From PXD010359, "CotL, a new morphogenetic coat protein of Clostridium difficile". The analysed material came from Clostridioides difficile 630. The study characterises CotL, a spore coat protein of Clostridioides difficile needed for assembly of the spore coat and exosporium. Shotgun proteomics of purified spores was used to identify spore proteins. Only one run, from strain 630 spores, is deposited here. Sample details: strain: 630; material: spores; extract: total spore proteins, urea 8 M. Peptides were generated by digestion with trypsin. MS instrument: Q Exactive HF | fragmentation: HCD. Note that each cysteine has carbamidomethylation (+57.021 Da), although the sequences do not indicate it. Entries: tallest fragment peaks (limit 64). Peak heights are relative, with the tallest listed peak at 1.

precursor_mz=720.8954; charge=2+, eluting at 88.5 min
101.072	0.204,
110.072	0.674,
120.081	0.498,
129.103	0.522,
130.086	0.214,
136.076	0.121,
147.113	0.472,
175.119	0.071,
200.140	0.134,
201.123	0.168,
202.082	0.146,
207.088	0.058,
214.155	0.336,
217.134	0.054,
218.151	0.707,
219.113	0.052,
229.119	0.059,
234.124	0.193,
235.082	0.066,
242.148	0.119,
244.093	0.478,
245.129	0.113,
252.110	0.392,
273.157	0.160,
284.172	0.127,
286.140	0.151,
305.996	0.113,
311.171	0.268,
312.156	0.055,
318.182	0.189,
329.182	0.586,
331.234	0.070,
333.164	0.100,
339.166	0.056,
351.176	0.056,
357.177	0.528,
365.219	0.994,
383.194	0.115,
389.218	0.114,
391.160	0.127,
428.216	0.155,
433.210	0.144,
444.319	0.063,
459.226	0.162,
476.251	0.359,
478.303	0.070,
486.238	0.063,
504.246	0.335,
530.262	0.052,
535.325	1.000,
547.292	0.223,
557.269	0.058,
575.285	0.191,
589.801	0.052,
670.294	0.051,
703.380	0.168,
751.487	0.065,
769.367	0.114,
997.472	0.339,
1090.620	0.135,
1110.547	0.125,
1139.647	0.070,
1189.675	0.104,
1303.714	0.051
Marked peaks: 110.072 = Imm-H, 120.081 = Imm-F, 129.103 = y1-H2O, 130.086 = y1-NH3, 147.113 = y1, 200.140 = y2-H2O, 201.123 = y2-NH3, 218.151 = y2, 235.082 = b2-NH3, 252.110 = b2, 331.234 = y3, 333.164 = b3-H2O, 351.176 = b3, 433.210 = b8-NH3++, 444.319 = y4, 670.294 = b6, 769.367 = b7, 997.472 = b9, 1090.620 = y10, 1110.547 = b10, 1189.675 = y11, 1303.714 = y12
Top candidate: HNVGFDVIDILAK [near certain]
Formula: C66H105N17O19
Calculated mass: 1439.7773 Da
Error: -0.7 ppm
Share of listed intensity explained: 38%
Backbone bonds with an ion: 9 of 12
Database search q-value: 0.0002
Stretches of unproven order: G4-D6, I8-D9